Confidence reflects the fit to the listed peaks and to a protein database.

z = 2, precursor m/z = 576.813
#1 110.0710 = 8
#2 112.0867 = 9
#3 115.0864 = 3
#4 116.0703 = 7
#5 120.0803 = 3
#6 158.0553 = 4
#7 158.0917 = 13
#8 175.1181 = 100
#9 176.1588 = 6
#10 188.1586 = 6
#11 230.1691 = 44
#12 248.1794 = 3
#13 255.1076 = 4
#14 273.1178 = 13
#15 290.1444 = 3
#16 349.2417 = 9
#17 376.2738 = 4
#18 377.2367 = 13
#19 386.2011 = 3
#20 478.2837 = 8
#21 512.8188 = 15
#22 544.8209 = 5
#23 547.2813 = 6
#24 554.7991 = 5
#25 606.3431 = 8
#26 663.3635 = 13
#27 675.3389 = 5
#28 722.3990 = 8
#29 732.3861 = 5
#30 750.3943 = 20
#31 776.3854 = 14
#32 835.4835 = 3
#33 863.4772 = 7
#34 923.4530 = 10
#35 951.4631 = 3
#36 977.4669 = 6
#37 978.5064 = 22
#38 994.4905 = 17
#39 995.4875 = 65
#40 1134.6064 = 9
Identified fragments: 175.1181 y1 | 290.1444 y2 | 547.2813 y5 | 675.3389 y6 | 776.3854 y7 | 377.2367 b1 | 478.2837 b2 | 606.3431 b3 | 663.3635 b4 | 750.3943 b5 | 863.4772 b6 | 978.5064 b7 | 158.0917 y1-17 | 273.1178 y2-17 | 386.2011 y3-17 | 732.3861 b5-18 | 349.2417 a1 | 722.3990 a5 | 835.4835 a6 | 112.0867 Imm-R-17 | 120.0803 Imm-F | 230.1691 tag ion
Matches:
#1 [TMT6plex]-FTQGSLDR - 0.99
PTMs: a TMT 6/10/11-plex tag on the N-terminus
Calculated monoisotopic mass: 1151.6138 Da
Share of listed intensity explained: 64%
Bond coverage: 7 of 7
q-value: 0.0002
Neutral mass: 1151.611 Da

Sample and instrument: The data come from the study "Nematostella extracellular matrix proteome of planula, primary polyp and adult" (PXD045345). Origin (species): Nematostella vectensis. Enzyme: trypsin. Spectra were acquired on Q Exactive.